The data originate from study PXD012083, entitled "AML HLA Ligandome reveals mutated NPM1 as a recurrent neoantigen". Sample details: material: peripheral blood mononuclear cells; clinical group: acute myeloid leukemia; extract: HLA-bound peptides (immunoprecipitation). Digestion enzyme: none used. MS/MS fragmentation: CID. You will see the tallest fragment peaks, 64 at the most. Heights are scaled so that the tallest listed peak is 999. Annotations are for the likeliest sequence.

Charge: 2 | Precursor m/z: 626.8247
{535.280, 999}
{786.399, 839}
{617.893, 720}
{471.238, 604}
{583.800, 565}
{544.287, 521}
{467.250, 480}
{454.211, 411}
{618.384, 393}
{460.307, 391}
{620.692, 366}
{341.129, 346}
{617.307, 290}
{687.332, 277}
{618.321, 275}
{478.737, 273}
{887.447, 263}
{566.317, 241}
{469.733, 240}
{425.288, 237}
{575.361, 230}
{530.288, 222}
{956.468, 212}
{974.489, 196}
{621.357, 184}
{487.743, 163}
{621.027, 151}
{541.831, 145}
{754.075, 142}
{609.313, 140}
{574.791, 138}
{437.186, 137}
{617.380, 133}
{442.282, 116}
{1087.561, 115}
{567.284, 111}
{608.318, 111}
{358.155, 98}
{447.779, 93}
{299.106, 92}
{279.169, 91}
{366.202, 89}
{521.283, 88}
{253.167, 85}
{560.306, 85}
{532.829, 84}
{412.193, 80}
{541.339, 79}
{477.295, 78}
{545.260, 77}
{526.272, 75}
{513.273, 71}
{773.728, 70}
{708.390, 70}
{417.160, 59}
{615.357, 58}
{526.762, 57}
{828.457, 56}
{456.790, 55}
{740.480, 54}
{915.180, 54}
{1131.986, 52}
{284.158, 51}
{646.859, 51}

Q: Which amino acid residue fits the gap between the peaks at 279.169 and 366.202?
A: Gap: 87.033 | Match: serine (S) | Residue mass: 87.032

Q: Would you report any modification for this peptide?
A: None to report.

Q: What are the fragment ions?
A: 279.169 y2, 366.202 y3, 417.160 b4, 467.250 y4, 478.737 b10-H2O(2+), 487.743 b10(2+), 535.280 b11-H2O(2+), 544.287 b11(2+), 545.260 b5, 566.317 y5, 574.791 y11-NH3(2+), 687.332 b7, 708.390 y7, 786.399 b8, 887.447 b9, 956.468 b10-H2O, 974.489 b10, 1087.561 b11

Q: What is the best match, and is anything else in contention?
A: SAEEKAAVTSLF 99%

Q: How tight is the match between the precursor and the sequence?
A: Theory gives m/z 626.8246; the error is then +0.1 ppm.

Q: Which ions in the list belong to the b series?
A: b4, b5, b7, b8, b9, b10 and b11.

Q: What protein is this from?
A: Hemoglobin fetal subunit beta (P02081, Bos taurus), residues 3 to 14.

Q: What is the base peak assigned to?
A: m/z 535.280, ion b11-H2O(2+), the first 11 residues (SAEEKAAVTSL), charge 2+ after loss of water.